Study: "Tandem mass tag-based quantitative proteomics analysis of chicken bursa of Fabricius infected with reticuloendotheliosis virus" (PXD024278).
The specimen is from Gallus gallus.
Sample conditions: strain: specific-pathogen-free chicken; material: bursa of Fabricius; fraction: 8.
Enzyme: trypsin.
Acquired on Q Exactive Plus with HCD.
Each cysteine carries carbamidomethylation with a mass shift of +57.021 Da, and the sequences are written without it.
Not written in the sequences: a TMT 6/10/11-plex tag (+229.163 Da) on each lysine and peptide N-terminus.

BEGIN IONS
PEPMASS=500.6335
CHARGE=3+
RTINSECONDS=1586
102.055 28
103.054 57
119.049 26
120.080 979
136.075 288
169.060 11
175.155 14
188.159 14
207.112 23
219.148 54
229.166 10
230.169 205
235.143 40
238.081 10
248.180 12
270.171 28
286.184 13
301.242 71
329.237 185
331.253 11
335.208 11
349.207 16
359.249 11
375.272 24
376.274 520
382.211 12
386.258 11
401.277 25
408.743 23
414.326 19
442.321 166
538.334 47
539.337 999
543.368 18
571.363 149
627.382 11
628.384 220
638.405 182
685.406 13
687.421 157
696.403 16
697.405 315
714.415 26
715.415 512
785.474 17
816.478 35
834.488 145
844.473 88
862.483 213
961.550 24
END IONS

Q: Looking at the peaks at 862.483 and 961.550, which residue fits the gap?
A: Measured gap 99.067 versus residue mass 99.068: a match to valine (V).

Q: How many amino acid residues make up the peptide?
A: Number of residues: 9.

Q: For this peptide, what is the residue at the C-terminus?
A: It is lysine (K).

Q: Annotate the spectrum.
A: {"376.274": "y1+ +K", "539.337": "y2+ +Y", "270.171": "y2++", "638.405": "y3+ +V", "785.474": "y4+ +F", "329.237": "b1+ +V", "442.321": "b2+ +I", "571.363": "b3+ +E", "628.384": "b4+ +G", "715.415": "b5+ +S", "862.483": "b6+ +F", "961.550": "b7+ +V", "359.249": "y1-NH3+", "697.405": "b5-H2O+", "844.473": "b6-H2O+", "301.242": "a1+", "414.326": "a2+", "543.368": "a3+", "687.421": "a5+", "834.488": "a6+", "102.055": "immonium E", "120.080": "immonium F", "136.075": "immonium Y", "230.169": "tag ion"}

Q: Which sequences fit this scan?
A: VIEGSFVYK
Confidence: high, 99%
Runners-up: -

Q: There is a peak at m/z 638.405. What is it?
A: The peak at m/z 638.405 comes from y3+, that is, the last 3 residues (VYK), charge 1+.